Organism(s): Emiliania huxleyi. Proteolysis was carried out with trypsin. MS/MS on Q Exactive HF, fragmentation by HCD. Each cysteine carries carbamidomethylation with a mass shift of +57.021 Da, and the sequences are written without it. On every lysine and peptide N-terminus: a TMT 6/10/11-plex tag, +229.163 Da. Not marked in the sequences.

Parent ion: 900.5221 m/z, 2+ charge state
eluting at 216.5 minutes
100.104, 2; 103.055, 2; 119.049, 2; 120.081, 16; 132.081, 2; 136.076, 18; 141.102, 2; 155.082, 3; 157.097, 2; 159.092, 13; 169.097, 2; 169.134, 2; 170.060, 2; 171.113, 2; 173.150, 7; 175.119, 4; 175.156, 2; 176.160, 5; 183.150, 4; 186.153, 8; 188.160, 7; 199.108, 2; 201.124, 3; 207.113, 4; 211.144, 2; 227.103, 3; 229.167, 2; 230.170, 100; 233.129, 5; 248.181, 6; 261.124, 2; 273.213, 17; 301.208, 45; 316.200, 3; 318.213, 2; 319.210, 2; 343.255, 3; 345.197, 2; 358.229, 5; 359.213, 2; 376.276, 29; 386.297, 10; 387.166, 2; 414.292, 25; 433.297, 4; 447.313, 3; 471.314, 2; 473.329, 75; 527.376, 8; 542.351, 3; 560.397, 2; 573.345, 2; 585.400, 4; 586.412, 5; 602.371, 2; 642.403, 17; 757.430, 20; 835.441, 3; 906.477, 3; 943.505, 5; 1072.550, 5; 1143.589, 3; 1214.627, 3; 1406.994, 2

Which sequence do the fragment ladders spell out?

Taking the precursor at m/z 900.5221 with its charge of 2+, we get a neutral mass of 1799.030 Da.

y series, read from the C-terminus, beginning at water plus a proton (19.018):
y1 376.276: +357.258 = K(+229.16)
y2 473.329: +97.053 = P
y3 586.412: +113.083 = L/I
The whole peptide (MH+) lies 1213.62 above the last y ion, matching a stretch that the mass alone does not identify

b series, reading in from the N-terminus, initial value a proton (1.007):
b1 301.208: +300.201 = A with the terminal +229.16
b2 414.292: +113.084 = L/I
b3 527.376: +113.084 = L/I
b4 642.403: +115.027 = D
b5 757.430: +115.027 = D
b6 943.505: +186.075 = W
b7 1072.550: +129.045 = E
b8 1143.589: +71.039 = A
b9 1214.627: +71.038 = A
The gap from the last b ion to the whole peptide (MH+, less water) is 567.40, which corresponds to a stretch that the mass alone does not identify

Result: AILDDWEAALPK, 1799.023 Da (calculated). Caveat: nothing in these steps tells L from I.

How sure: 99%
Peak annotations:
m/z 159.09: imm(W)
m/z 183.15: internal-LP-CO
m/z 211.14: internal-LP
m/z 230.17: whole tag
m/z 273.21: a1
m/z 301.21: b1
m/z 376.28: y1
m/z 386.30: a2
m/z 387.17: internal-WEA
m/z 414.29: b2
m/z 473.33: y2
m/z 527.38: b3
m/z 586.41: y3
m/z 642.40: b4
m/z 757.43: b5
m/z 943.51: b6
m/z 1072.55: b7
m/z 1143.59: b8
m/z 1214.63: b9